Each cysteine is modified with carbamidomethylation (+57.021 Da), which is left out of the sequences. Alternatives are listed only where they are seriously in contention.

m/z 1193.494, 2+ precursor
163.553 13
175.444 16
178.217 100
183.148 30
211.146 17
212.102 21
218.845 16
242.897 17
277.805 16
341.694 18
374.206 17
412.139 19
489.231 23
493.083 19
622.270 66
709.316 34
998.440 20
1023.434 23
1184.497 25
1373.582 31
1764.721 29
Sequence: LLDDHDYGSWGNYNNPLYDD 0.90
Modifications: none; Formula: C106H140N26O38; Calculated monoisotopic mass: 2384.9822 Da; Intensity explained: 42%; Bond coverage: 5 of 19; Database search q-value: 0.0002; Protein: Prostate androgen-regulated mucin-like protein 1 (PARM1, Q6UWI2); Specificity: one end was not made by the enzyme; Stretches of unproven order: L1-D6, Y7-W10, G11-N12, Y13-N15, P16-L17, Y18-D20
Matched peaks:
  622.270 y5
  709.316 b6
  1373.582 b12
  1764.721 b15
  1184.497 y10
  998.440 b9-H2O
  412.139 y3
  374.206 PLY internal

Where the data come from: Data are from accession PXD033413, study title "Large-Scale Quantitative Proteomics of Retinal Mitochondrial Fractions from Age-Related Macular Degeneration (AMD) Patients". The biological source of the sample is Homo sapiens. Sample details: material: retinal pigment epithelium, organelle-enriched fraction; clinical group: no AMD (Minnesota Grading System stage 1). Digestion enzyme: trypsin. Mass spectrometer: Orbitrap Fusion Lumos.